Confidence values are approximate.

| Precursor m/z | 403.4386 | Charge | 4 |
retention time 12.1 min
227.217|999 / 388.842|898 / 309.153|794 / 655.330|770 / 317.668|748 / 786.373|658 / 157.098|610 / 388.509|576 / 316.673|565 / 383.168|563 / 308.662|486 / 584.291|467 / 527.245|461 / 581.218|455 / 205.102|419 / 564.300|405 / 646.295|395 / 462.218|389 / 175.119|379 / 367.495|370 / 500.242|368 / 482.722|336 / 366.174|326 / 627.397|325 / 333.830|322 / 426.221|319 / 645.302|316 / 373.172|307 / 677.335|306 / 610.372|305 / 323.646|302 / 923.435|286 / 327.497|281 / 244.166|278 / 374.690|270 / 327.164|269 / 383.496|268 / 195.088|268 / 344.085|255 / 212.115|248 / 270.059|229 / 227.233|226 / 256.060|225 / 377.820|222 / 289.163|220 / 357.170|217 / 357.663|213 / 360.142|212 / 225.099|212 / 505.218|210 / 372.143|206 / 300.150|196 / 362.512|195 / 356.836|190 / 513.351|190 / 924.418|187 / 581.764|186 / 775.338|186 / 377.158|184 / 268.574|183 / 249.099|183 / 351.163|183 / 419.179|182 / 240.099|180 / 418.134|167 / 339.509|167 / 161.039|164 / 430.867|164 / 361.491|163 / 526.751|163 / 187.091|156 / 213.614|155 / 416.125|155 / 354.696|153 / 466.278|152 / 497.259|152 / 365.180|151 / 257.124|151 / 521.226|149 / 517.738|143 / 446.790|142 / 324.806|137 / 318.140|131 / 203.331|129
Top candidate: ATMQQQHMASAHNR
Certainty: 99%
Monoisotopic mass: 1609.7202 Da
Precursor error: +3.2 ppm
Explained intensity: 21%
Bond coverage: 9 of 13
From protein: Chromatin target of PRMT1a isoform X1 (chtopa, A0A8M9PAT6)
Organism: Danio rerio
Observed mass: 1609.725 Da
Assignments:
175.119  y(1)
205.102  y(3)-17(2+)
213.614  y(3)(2+)
289.163  y(2)
351.163  y(9)(3+)
426.221  y(3)
462.218  y(8)(2+)
497.259  y(4)
505.218  b(9)-18(2+)
517.738  y(9)-17(2+)
581.764  y(10)-17(2+)
584.291  y(5)
645.302  y(11)-18(2+)
655.330  y(6)
786.373  y(7)
923.435  y(8)

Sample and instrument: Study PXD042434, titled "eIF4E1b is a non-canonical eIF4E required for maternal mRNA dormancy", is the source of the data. The specimen is from Danio rerio. Protein digestion was performed with trypsin. MS2 fragmentation method: HCD.